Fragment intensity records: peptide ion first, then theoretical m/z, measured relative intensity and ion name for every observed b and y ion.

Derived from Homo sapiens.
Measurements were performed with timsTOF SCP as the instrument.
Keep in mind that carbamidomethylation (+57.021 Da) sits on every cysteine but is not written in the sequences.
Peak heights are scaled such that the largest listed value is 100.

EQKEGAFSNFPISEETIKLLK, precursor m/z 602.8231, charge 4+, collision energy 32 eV
260.197 | 100 "y2"
373.281 | 36 "y3"
386.203 | 37 "b3"
501.376 | 77 "y4"
515.246 | 41 "b4"
530.816 | 71 "y9^2"
572.267 | 43 "b5"
587.358 | 34 "y10^2"
614.460 | 16 "y5"
635.884 | 54 "y11^2"
643.305 | 20 "b6"
709.419 | 8 "y12^2"
715.508 | 40 "y6"
790.373 | 9 "b7"
844.550 | 20 "y7"
973.593 | 66 "y8"
1060.625 | 10 "y9"
1173.709 | 51 "y10"

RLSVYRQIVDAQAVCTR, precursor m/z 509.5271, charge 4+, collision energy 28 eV
268.136 | 36 "y4^2"
270.192 | 22 "b2"
276.167 | 27 "y2"
357.224 | 21 "b3"
388.232 | 52 "b6^2"
436.197 | 60 "y3"
452.262 | 64 "b7^2"
456.293 | 32 "b4"
508.804 | 32 "b8^2"
535.266 | 100 "y4"
558.338 | 38 "b9^2"
606.303 | 40 "y5"
615.851 | 95 "b10^2"
619.356 | 23 "b5"
651.370 | 37 "b11^2"
715.399 | 33 "b12^2"
734.361 | 40 "y6"
750.918 | 30 "b13^2"
775.457 | 14 "b6"
805.398 | 13 "y7"
920.425 | 4 "y8"

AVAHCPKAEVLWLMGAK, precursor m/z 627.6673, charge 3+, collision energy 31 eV
275.171 | 21 "y3"
353.191 | 69 "y6^2"
382.697 | 42 "b7^2"
406.212 | 54 "y4"
418.216 | 57 "b8^2"
519.296 | 47 "y5"
532.271 | 58 "b10^2"
539.240 | 49 "b5"
588.813 | 76 "b11^2"
705.375 | 51 "y6"
751.897 | 40 "y13^2"
764.387 | 24 "b7"
818.459 | 60 "y7"
832.426 | 31 "b15^2"
855.945 | 100 "y15^2"
917.528 | 20 "y8"

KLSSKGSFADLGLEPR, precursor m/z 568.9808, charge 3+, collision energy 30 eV
272.172 | 78 "y2"
301.187 | 90 "b6^2"
329.218 | 50 "b3"
344.703 | 100 "b7^2"
401.214 | 86 "y3"
511.269 | 67 "b10^2"
544.345 | 56 "b5"
567.811 | 44 "b11^2"
571.320 | 91 "y5"
581.299 | 89 "y11^2"
645.346 | 90 "y12^2"
652.864 | 76 "b13^2"
684.404 | 81 "y6"
688.862 | 78 "y13^2"
717.385 | 69 "b14^2"
732.378 | 64 "y14^2"
788.920 | 70 "y15^2"
799.431 | 37 "y7"
835.467 | 49 "b8"
870.468 | 68 "y8"
1021.531 | 33 "b10"

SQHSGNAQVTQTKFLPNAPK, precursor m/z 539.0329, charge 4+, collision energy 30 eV
306.130 | 69 "b6^2"
315.203 | 43 "y3"
341.649 | 94 "b7^2"
353.157 | 20 "b3"
405.678 | 21 "b8^2"
429.246 | 54 "y4"
497.210 | 43 "b5"
508.300 | 8 "y9^2"
526.298 | 92 "y5"
611.253 | 63 "b6"
622.854 | 100 "y11^2"
639.382 | 50 "y6"
672.388 | 71 "y12^2"
682.290 | 36 "b7"
786.451 | 38 "y7"
810.349 | 33 "b8"
814.413 | 42 "b15^2"
914.546 | 37 "y8"
1015.594 | 22 "y9"

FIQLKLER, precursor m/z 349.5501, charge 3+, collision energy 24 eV
304.162 | 44 "y2"
329.716 | 100 "y5^2"
389.218 | 35 "b3"
393.745 | 50 "y6^2"
417.246 | 50 "y3"
450.287 | 55 "y7^2"
545.341 | 72 "y4"
658.425 | 48 "y5"
786.483 | 24 "y6"

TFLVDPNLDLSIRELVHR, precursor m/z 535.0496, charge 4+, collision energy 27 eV
249.123 | 27 "b2"
312.178 | 53 "y2"
362.207 | 45 "b3"
461.276 | 25 "b4"
505.299 | 100 "y8^2"
524.330 | 8 "y4"
561.841 | 82 "y9^2"
576.303 | 21 "b5"
619.354 | 47 "y10^2"
653.373 | 31 "y5"
675.896 | 45 "y11^2"
781.444 | 39 "y13^2"
787.398 | 40 "b7"
838.958 | 45 "y14^2"

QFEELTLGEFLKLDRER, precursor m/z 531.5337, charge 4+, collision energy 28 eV
276.134 | 20 "b2"
304.162 | 64 "y2"
344.690 | 91 "y5^2"
405.177 | 86 "b3"
408.738 | 62 "y6^2"
460.263 | 62 "y3"
465.280 | 73 "y7^2"
534.219 | 10 "b4"
538.814 | 50 "y8^2"
603.336 | 81 "y9^2"
631.846 | 86 "y10^2"
688.374 | 93 "y5"
688.388 | 74 "y11^2"
738.912 | 95 "y12^2"
774.919 | 100 "b13^2"
795.454 | 82 "y13^2"

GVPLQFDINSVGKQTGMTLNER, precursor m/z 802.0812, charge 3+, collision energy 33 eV
254.150 | 59 "b3"
367.234 | 68 "b4"
418.204 | 33 "y3"
461.227 | 28 "y8^2"
495.293 | 57 "b5"
525.256 | 55 "y9^2"
531.289 | 36 "y4"
589.303 | 13 "y10^2"
617.814 | 100 "y11^2"
632.336 | 38 "y5"
642.361 | 35 "b6"
667.348 | 19 "y12^2"
710.864 | 48 "y13^2"
757.388 | 26 "b7"
763.377 | 20 "y6"
767.886 | 64 "y14^2"
792.923 | 46 "b15^2"
820.398 | 20 "y7"
821.433 | 40 "b16^2"
824.428 | 66 "y15^2"
881.941 | 59 "y16^2"
886.954 | 45 "b17^2"
921.446 | 28 "y8"
955.475 | 83 "y17^2"
1019.505 | 36 "y18^2"
1049.504 | 36 "y9"
1071.547 | 25 "b10"
1076.047 | 41 "y19^2"
1115.562 | 30 "b21^2"
1124.573 | 15 "y20^2"
1177.599 | 28 "y10"
1234.621 | 37 "y11"

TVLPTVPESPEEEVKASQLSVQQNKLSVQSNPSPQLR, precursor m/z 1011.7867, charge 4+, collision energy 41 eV
314.207 | 36 "b3"
349.203 | 84 "y6^2"
411.260 | 57 "b4"
512.308 | 72 "b5"
513.314 | 62 "y4"
611.376 | 100 "b6"
697.399 | 75 "y6"
811.442 | 41 "y7"
898.474 | 75 "y8"
912.490 | 22 "y16^2"
962.024 | 84 "y17^2"
1026.533 | 56 "y9"
1125.601 | 44 "y10"

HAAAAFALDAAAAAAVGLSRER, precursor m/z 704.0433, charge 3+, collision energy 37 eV
209.103 | 49 "b2"
280.140 | 81 "b3"
304.162 | 25 "y2"
351.178 | 100 "b4"
377.206 | 70 "b8^2"
408.738 | 62 "y7^2"
422.215 | 47 "b5"
434.719 | 63 "b9^2"
444.257 | 29 "y8^2"
460.263 | 45 "y3"
470.238 | 53 "b10^2"
505.756 | 27 "b11^2"
541.275 | 19 "b12^2"
550.812 | 38 "y11^2"
569.283 | 77 "b6"
576.793 | 55 "b13^2"
586.331 | 36 "y12^2"
612.312 | 37 "b14^2"
621.849 | 71 "y13^2"
640.320 | 29 "b7"
660.379 | 6 "y5"
679.363 | 14 "y14^2"
717.400 | 28 "y6"
735.905 | 58 "y15^2"
753.404 | 21 "b8"
771.423 | 52 "y16^2"
816.469 | 36 "y7"
844.958 | 39 "y17^2"
868.431 | 49 "b9"
880.476 | 49 "y18^2"
887.506 | 14 "y8"
903.984 | 58 "b20^2"
915.995 | 35 "y19^2"
951.513 | 70 "y20^2"
987.032 | 32 "y21^2"
1010.505 | 16 "b11"
1029.580 | 21 "y10"
1081.542 | 13 "b12"
1100.617 | 21 "y11"
1171.654 | 14 "y12"
1357.718 | 30 "y14"

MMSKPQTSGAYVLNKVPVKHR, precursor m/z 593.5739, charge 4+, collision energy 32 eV
263.088 | 13 "b2"
312.178 | 12 "y2"
318.701 | 28 "y5^2"
350.120 | 21 "b3"
352.167 | 26 "b6^2"
368.235 | 13 "y6^2"
440.273 | 17 "y3"
446.207 | 31 "b8^2"
474.717 | 32 "b9^2"
478.215 | 14 "b4"
489.304 | 21 "y8^2"
510.236 | 6 "b10^2"
539.341 | 17 "y4"
545.846 | 15 "y9^2"
591.768 | 22 "b11^2"
595.380 | 17 "y10^2"
636.394 | 100 "y5"
676.912 | 26 "y11^2"
703.327 | 11 "b6"
712.430 | 16 "y12^2"
735.462 | 35 "y6"
740.941 | 15 "y13^2"
784.457 | 3 "y14^2"
804.374 | 16 "b7"
834.981 | 16 "y15^2"
863.557 | 13 "y7"
899.010 | 14 "y16^2"
947.536 | 15 "y17^2"
948.428 | 12 "b9"
977.600 | 14 "y8"
1011.584 | 23 "y18^2"
1019.465 | 9 "b10"
1189.753 | 19 "y10"

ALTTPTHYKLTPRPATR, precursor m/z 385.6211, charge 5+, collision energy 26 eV
276.167 | 22 "y2"
349.209 | 50 "y6^2"
444.257 | 68 "y4"
456.275 | 59 "y8^2"
601.854 | 100 "y10^2"
670.383 | 52 "y11^2"
697.410 | 7 "y6"
720.907 | 58 "y12^2"
824.962 | 51 "b15^2"
911.542 | 23 "y8"